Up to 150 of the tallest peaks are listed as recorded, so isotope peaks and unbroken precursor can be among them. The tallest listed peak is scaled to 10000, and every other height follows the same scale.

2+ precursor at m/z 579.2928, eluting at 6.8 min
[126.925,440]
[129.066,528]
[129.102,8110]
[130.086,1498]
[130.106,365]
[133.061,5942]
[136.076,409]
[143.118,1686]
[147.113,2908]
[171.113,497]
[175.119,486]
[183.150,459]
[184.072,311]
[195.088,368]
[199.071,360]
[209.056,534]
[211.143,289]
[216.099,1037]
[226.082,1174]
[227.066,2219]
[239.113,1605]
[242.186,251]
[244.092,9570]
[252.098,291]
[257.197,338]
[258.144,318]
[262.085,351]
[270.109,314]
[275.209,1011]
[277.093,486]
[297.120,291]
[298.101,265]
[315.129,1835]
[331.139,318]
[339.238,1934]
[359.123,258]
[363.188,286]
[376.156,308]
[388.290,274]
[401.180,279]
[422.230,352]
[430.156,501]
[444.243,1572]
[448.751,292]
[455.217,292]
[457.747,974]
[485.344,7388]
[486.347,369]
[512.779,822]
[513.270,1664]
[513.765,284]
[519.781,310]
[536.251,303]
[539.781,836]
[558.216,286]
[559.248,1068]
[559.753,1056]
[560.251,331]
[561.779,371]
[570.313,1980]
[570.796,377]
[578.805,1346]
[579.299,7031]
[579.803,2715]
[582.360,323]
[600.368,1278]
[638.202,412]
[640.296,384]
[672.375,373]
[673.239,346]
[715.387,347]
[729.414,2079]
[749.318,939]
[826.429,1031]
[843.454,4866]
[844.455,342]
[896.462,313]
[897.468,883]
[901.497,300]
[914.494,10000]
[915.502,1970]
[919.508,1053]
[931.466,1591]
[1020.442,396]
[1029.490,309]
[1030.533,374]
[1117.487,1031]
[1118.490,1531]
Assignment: DQANEDPLKK (firm)
Modifications: none; Molecular formula: C48H80N14O19; Calculated monoisotopic mass: 1156.5724 Da; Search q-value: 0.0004; Protein: RNA-binding protein Musashi-like 2 (Msi2, A0A2B4SZY0); Residues: 4-13; Neutral mass: 1156.571 Da; Stretches of unproven order: D1-Q2
Identified fragments:
* 147.113 = y1
* 275.209 = y2
* 388.290 = y3
* 485.344 = y4
* 600.368 = y5
* 729.414 = y6
* 843.454 = y7
* 422.230 = y7^2
* 914.494 = y8
* 457.747 = y8^2
* 244.092 = b2
* 315.129 = b3
* 558.216 = b5
* 673.239 = b6
* 129.102 = y1-18
* 130.086 = y1-17
* 257.197 = y2-18
* 582.360 = y5-18
* 826.429 = y7-17
* 897.468 = y8-17
* 448.751 = y8-18^2
* 512.779 = y9-18^2
* 513.270 = y9-17^2
* 226.082 = b2-18
* 227.066 = b2-17
* 297.120 = b3-18
* 298.101 = b3-17
* 216.099 = a2
* 183.150 = PL-28 internal
* 211.143 = PL internal
* 242.186 = LK internal
* 339.238 = PLK internal
* 430.156 = ANED internal
* 130.106 = y1-18 M+1
* 486.347 = y4 M+1
* 844.455 = y7 M+1
* 915.502 = y8 M+1

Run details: Proteolysis: trypsin. Ions fragmented via HCD.